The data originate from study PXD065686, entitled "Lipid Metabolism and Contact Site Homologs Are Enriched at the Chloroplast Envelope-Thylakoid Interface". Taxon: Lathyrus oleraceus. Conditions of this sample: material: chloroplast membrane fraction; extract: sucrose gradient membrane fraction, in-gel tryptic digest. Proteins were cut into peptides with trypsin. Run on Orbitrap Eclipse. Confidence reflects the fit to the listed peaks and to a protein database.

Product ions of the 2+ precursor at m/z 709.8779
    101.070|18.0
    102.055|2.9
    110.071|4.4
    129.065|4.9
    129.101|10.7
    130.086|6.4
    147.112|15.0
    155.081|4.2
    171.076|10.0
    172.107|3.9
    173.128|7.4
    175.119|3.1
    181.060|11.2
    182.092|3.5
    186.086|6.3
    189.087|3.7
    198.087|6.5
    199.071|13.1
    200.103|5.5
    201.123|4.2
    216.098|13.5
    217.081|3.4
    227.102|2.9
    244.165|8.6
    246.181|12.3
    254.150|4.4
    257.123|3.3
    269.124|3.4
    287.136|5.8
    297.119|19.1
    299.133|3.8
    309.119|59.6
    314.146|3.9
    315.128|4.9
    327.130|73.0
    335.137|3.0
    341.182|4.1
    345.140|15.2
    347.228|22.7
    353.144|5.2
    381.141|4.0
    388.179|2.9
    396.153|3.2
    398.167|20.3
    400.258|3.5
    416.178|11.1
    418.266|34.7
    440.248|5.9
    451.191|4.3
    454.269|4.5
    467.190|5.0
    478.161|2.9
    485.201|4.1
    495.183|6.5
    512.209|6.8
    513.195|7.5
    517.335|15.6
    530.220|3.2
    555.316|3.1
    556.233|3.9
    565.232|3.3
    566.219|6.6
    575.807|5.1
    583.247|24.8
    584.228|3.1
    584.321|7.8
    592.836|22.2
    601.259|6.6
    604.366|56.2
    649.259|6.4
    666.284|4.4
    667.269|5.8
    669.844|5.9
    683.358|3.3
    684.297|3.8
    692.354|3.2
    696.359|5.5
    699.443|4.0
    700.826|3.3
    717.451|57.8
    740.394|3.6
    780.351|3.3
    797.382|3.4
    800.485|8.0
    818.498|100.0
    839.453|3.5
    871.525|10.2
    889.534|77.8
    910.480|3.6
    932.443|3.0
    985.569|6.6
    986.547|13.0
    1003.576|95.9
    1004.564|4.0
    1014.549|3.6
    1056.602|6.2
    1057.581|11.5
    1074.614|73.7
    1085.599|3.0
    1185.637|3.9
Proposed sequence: ESQANATLSVATVK
Estimated confidence: high
Mods: none | Calculated monoisotopic mass: 1417.7413 Da | Share of listed intensity explained: 77% | Cleavages seen: 12 of 13 | Protein: Protein NLRC3 (KIW84_023345, A0A9D4YDX6) | Position in protein: 79-92 | Species: Pisum sativum | Precursor neutral mass: 1417.741 Da
Annotation:
ion	m/z
y8	818.498
y10	1003.576
y9	889.534
y11	1074.614
b3-H2O	327.130
y7	717.451
y6	604.366
y4	418.266
b6-H2O	583.247
y3	347.228
y12-H2O²⁺	592.836
b4-H2O	398.167
immonium Q	101.070
y5	517.335
b3	345.140
y1	147.112
int SQ	216.098
b2-H2O	199.071
y10-NH3	986.547
y2	246.181
y11-NH3	1057.581
b4	416.178
y1-H2O	129.101
y9-H2O	871.525
y8-H2O	800.485
b5-NH3	513.195
int LS-CO	173.128
b5-H2O	512.209
y10-H2O	985.569
b6	601.259
int SQ-H2O	198.087
y1-NH3	130.086
int AN	186.086
y11-H2O	1056.602
int SQA	287.136
int QA	200.103
int LS	201.123
y7-H2O	699.443
int QAN	314.146
y12-NH3	1185.637
int QA-CO	172.107
b7-H2O	684.297
a2	189.087
y4-H2O	400.258
int SQA-H2O	269.124
b8-H2O	797.382
b2	217.081
int ANA	257.123
b5	530.220
b6-NH3	584.228
a4	388.179
a1	102.055